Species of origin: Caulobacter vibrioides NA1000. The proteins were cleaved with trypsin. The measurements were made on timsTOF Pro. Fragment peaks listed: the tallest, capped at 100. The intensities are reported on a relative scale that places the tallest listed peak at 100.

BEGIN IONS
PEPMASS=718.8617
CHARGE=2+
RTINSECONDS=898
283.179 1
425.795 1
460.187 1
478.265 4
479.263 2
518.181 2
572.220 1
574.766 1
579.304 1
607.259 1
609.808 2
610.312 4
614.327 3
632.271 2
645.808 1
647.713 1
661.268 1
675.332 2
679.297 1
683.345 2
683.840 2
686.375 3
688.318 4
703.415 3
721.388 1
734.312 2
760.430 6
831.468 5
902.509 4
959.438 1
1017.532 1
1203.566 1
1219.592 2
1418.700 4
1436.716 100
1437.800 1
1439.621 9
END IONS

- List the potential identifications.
  AFSDNAAGPKPYAK 98%

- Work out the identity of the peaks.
  478.27 [y4], 518.18 [b5-17], 609.81 [y12^2], 645.81 [b13^2], 683.35 [y13^2], 686.38 [y6-17], 703.42 [y6], 734.31 [b8], 760.43 [y7], 831.47 [y8], 902.51 [y9], 1219.59 [b12], 1436.72 [p]

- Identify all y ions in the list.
  y4, y6, y7, y8, y9, y12 and y13.

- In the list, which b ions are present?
  b8, b12 and b13.

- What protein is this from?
  DEAD-box RNA helicase-like protein (CCNA_01546, A0A0H3C896), residues 686 to 699.

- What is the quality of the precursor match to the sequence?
  Theoretical m/z = 718.8621, thus error = -0.5 ppm.